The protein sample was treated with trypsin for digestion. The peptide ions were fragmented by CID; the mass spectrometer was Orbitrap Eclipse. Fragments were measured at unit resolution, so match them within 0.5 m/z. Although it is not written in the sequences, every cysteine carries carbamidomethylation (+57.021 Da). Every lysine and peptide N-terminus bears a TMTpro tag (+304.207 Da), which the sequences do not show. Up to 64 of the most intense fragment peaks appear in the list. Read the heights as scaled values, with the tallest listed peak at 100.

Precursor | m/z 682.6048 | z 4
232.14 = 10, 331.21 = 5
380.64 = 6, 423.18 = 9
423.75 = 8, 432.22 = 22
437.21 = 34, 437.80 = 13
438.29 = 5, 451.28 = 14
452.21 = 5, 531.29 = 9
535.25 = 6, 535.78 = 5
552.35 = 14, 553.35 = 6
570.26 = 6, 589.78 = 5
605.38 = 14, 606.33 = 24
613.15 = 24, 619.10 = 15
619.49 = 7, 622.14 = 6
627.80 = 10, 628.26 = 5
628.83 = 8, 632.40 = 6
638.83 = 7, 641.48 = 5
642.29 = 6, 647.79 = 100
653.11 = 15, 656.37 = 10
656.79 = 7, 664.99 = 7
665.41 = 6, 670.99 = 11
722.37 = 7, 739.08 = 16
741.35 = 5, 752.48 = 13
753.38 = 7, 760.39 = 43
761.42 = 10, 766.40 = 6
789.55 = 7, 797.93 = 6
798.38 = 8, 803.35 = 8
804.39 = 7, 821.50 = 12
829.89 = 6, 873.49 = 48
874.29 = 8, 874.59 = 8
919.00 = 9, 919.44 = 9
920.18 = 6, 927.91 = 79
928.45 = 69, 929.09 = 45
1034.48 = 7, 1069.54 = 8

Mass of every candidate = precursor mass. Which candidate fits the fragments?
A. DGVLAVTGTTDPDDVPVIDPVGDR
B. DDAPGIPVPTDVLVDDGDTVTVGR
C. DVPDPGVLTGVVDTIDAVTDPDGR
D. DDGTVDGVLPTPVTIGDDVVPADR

B, sequence DDAPGIPVPTDVLVDDGDTVTVGR. Totals of matched b and y ions: 1 for A, 15 for B, 2 for C and 3 for D.

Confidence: 0.99
Annotated peaks: 232.14 [y2] | 331.21 [y3] | 432.22 [y4] | 531.29 [y5] | 632.40 [y6] | 919.44 [y9] | 1034.48 [y10] | 829.89 [y16++] | 927.91 [y18++] | 535.25 [b2] | 606.33 [b3] | 760.39 [b5] | 873.49 [b6] | 437.21 [b6++] | 1069.54 [b8] | 797.93 [b13++] | 919.00 [y18-H2O++] | 761.42 [b5 isotope]